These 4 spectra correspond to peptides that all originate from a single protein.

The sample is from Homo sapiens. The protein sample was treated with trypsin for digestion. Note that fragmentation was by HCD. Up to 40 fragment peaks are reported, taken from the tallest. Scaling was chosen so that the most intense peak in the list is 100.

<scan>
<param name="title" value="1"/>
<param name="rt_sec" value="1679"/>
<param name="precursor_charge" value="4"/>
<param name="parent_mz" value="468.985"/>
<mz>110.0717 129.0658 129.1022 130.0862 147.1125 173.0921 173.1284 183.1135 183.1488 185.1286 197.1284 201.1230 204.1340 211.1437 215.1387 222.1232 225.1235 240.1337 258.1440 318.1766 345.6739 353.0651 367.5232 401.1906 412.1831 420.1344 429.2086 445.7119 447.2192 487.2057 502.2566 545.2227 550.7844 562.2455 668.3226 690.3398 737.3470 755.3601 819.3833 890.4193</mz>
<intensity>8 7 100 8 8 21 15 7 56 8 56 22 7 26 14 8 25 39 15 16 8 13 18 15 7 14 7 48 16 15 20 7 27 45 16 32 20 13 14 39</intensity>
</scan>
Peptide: ELEKEGSPLAEKDENGK (high)
Peak identities:
129.1022: y1-18
130.0862: y1-17
147.1125: y1
183.1488: int(PL-28)
185.1286: int(LA)
204.1340: y2
211.1437: int(PL)
215.1387: a2
225.1235: b2-18
240.1337: int(EK-18)
258.1440: int(EK)
318.1766: y3
345.6739: y6(2+)
367.5232: y10(3+)
401.1906: y7-18(2+)
429.2086: y4-18
445.7119: y8(2+)
447.2192: y4
502.2566: y9(2+)
545.2227: y5-17
550.7844: y10(2+)
562.2455: y5
668.3226: b6-18
690.3398: y6
755.3601: b7-18
819.3833: y7
890.4193: y8

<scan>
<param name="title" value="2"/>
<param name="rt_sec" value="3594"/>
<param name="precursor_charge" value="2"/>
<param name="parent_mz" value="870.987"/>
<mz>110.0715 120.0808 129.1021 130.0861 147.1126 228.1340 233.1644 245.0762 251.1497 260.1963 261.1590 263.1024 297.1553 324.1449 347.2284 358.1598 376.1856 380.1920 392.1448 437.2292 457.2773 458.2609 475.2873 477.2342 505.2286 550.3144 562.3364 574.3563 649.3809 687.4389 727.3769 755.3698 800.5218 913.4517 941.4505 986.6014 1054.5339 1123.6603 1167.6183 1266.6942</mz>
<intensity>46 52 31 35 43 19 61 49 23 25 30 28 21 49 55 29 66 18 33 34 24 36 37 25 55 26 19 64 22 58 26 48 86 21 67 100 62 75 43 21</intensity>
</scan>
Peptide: LFDEIHWIIVQSLK (high)
Peak identities:
110.0715: imm H
120.0808: imm F
129.1021: y1-18
130.0861: y1-17
147.1126: y1
228.1340: int(VQ)
233.1644: a2
245.0762: int(DE)
251.1497: int(IH)
260.1963: y2
261.1590: b2
263.1024: int(FD)
324.1449: int(HW)
347.2284: y3
358.1598: int(DEI)
376.1856: b3
380.1920: int(EIH)
392.1448: int(FDE)
437.2292: int(IHW)
457.2773: y4-18
458.2609: y4-17
475.2873: y4
477.2342: a4
505.2286: b4
550.3144: int(IHWI)
562.3364: y9(2+)
574.3563: y5
687.4389: y6
727.3769: a6
755.3698: b6
800.5218: y7
913.4517: a7
941.4505: b7
986.6014: y8
1054.5339: b8
1123.6603: y9
1167.6183: b9
1266.6942: b10

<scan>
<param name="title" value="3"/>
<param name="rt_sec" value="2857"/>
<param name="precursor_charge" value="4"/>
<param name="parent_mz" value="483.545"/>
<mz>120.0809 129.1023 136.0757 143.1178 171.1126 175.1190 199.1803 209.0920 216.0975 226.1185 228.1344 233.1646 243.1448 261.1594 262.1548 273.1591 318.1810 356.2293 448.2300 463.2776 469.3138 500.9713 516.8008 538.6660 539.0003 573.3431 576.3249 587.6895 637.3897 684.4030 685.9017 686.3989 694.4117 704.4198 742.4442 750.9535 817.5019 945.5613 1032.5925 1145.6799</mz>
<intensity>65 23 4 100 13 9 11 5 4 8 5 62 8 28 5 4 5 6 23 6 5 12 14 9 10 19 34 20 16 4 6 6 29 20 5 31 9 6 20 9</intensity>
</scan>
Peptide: GIFLINKLSQIKKWSR (high)
Peak identities:
120.0809: imm F
143.1178: a2
171.1126: b2
175.1190: y1
216.0975: int(SQ)
228.1344: int(IN)
233.1646: int(IF-28)
243.1448: int(NK)
261.1594: int(IF)
318.1810: b3
356.2293: int(INK)
448.2300: y3
463.2776: y11(3+)
469.3138: int(LINK)
500.9713: y12(3+)
516.8008: y8(2+)
538.6660: y13(3+)
539.0003: y13(3+) iso1
573.3431: y9(2+)
576.3249: y4
587.6895: y14(3+)
637.3897: y10(2+)
685.9017: y11-17(2+)
686.3989: y11-17(2+) iso1
694.4117: y11(2+)
704.4198: y5
742.4442: y12-17(2+)
750.9535: y12(2+)
817.5019: y6
945.5613: y7
1032.5925: y8
1145.6799: y9

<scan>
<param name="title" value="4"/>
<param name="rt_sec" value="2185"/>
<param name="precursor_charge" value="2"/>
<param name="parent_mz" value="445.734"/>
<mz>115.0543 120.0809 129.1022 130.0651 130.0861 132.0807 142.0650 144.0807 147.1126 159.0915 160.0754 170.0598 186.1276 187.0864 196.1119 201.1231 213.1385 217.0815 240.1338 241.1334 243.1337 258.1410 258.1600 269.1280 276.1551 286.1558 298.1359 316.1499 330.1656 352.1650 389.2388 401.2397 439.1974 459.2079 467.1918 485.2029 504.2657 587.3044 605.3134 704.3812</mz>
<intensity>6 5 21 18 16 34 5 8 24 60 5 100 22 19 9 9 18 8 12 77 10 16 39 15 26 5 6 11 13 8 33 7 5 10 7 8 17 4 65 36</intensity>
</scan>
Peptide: WVTDIEK (high)
Peak identities:
129.1022: y1-18
130.0861: y1-17
147.1126: y1
159.0915: imm W
201.1231: int(VT)
217.0815: int(TD)
243.1337: int(IE)
258.1410: y2-18
258.1600: a2
276.1551: y2
286.1558: b2
316.1499: int(VTD)
330.1656: int(TDI)
389.2388: y3
459.2079: int(TDIE)
504.2657: y4
587.3044: y5-18
605.3134: y5
704.3812: y6

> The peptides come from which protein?
Polyglutamylase complex subunit TTLL1 (TTLL1, O95922).

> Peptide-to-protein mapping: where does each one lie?
WVTDIEK (7-13), ELEKEGSPLAEKDENGK (87-103), GIFLINKLSQIKKWSR (147-162), LFDEIHWIIVQSLK (281-294).

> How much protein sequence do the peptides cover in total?
Covered residues: 54/423 (13%).